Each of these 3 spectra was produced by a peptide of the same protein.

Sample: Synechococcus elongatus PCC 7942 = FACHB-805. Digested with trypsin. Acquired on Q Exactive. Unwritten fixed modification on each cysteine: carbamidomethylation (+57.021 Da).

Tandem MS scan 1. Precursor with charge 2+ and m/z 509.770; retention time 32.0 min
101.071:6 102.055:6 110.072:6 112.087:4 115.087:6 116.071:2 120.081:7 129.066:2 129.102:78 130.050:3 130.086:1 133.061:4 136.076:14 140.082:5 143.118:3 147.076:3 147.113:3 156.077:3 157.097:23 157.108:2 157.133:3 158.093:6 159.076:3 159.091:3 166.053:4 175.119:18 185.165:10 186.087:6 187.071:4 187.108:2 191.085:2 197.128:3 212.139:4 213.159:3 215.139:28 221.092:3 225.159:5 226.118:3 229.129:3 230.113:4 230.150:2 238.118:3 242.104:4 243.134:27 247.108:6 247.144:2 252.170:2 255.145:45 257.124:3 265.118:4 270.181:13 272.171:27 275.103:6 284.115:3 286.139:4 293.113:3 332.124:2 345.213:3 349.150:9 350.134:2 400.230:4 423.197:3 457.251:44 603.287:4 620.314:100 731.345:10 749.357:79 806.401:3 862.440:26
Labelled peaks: 175.12 = y1 | 272.17 = y2 | 400.23 = y3 | 457.25 = y4 | 229.13 = y4^2 | 620.31 = y5 | 749.36 = y6 | 862.44 = y7 | 157.10 = b2 | 270.18 = b3 | 157.11 = y1-18 | 158.09 = y1-17 | 255.15 = y2-17 | 603.29 = y5-17 | 731.35 = y6-18 | 252.17 = b3-18 | 129.10 = a2 | 185.17 = internal VI-28 | 186.09 = internal GQ | 213.16 = internal VI | 215.14 = internal IE-28 | 221.09 = internal YG | 226.12 = internal QP | 243.13 = internal IE | 265.12 = internal EY-28 | 275.10 = internal EY-18 | 293.11 = internal EY | 332.12 = internal EYG-18 | 349.15 = internal YGQ | 350.13 = internal EYG | 101.07 = Imm-Q | 102.06 = Imm-E | 112.09 = Imm-R-17 | 136.08 = Imm-Y
Proposed peptide: GVIEYGQPR
Confidence: very high, 99%

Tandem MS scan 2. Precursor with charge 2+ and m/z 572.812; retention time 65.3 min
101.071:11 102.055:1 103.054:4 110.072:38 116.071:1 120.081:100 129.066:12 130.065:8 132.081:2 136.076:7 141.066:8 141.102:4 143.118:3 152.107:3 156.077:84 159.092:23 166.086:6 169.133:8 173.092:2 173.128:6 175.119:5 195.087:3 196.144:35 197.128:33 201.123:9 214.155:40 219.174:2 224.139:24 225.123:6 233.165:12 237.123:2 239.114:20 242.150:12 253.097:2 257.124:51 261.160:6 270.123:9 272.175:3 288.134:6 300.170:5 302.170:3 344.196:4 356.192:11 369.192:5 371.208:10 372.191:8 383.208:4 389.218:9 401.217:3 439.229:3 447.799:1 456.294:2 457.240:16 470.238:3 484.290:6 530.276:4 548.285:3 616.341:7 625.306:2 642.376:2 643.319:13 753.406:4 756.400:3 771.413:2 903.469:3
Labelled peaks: 156.08 = y1 | 257.12 = y2 | 356.19 = y3 | 457.24 = y4 | 643.32 = y5 | 756.40 = y6 | 903.47 = y7 | 242.15 = b2 | 389.22 = b3 | 239.11 = y2-18 | 439.23 = y4-18 | 625.31 = y5-18 | 224.14 = b2-18 | 225.12 = b2-17 | 371.21 = b3-18 | 372.19 = b3-17 | 484.29 = b4-18 | 771.41 = b6-18 | 101.07 = a1 | 214.16 = a2 | 173.13 = internal TV-28 | 201.12 = internal TV | 233.17 = internal LF-28 | 261.16 = internal LF | 270.12 = internal WT-18 | 272.18 = internal LW-28 | 288.13 = internal WT | 300.17 = internal LW | 302.17 = internal TVT | 383.21 = internal LWT-18 | 401.22 = internal LWT | 548.29 = internal FLWT | 110.07 = Imm-H | 120.08 = Imm-F | 159.09 = Imm-W
Proposed peptide: QLFLWTVTH
Confidence: very high, 99%

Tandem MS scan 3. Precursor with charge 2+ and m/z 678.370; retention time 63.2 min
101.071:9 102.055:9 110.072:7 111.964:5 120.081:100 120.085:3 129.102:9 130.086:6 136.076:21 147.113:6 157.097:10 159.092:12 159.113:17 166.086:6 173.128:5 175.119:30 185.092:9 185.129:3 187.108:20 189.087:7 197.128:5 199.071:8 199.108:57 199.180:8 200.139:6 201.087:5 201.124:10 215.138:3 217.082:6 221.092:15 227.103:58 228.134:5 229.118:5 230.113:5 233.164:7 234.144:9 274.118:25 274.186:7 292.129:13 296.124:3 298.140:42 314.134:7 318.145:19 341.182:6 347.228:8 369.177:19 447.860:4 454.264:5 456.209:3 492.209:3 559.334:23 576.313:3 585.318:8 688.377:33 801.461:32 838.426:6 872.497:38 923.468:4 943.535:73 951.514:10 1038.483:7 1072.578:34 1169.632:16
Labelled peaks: 175.12 = y1 | 274.19 = y2 | 559.33 = y4 | 688.38 = y5 | 801.46 = y6 | 872.50 = y7 | 943.54 = y8 | 1072.58 = y9 | 1169.63 = y10 | 585.32 = y10^2 | 187.11 = b2 | 576.31 = y10-18^2 | 159.11 = a2 | 296.12 = internal SPE-18 | 298.14 = internal PEA | 314.13 = internal SPE | 369.18 = internal PEAA | 102.06 = Imm-E | 159.09 = Imm-W
Proposed peptide: VSPEAAIEWVVR
Confidence: very high, 99%

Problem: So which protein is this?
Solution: Uncharacterized AAA domain-containing protein ycf46 (Synpcc7942_0417, Q31R70).

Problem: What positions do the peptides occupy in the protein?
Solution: QLFLWTVTH (41-49), GVIEYGQPR (50-58), VSPEAAIEWVVR (66-77).

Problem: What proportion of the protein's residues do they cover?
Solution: Coverage: 30 of 502 residues, 6%.